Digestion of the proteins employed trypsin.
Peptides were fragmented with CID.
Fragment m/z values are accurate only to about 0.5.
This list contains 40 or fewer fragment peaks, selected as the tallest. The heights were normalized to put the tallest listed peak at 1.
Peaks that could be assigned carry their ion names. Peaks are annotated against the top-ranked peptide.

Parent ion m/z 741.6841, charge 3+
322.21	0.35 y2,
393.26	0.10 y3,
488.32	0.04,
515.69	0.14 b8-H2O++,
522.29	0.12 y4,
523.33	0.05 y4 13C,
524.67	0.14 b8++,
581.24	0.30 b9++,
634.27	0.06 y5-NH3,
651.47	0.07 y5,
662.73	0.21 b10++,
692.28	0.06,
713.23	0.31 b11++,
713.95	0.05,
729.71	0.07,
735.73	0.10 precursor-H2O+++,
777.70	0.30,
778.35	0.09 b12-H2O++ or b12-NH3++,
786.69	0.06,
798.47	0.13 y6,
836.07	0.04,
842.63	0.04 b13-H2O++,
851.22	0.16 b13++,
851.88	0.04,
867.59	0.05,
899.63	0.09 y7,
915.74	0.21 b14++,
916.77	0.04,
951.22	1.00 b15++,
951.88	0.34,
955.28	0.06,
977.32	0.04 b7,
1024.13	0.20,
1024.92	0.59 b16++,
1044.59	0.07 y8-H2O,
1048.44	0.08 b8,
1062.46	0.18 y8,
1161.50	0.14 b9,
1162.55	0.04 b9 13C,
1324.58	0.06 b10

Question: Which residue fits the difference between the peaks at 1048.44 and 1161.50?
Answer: The gap amounts to 113.06; the matching residue is leucine or isoleucine (L/I) at residue mass 113.08.

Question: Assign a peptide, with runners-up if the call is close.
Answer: (tmt)-MAGEEETAIYTFEEAFR (high)

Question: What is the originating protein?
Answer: Outer dynein arm docking complex subunit 3 (odad3, A0A671XJX7), residues 284 to 300.

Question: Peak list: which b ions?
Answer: b7, b8, b9, b10, b11, b13, b14, b15 and b16.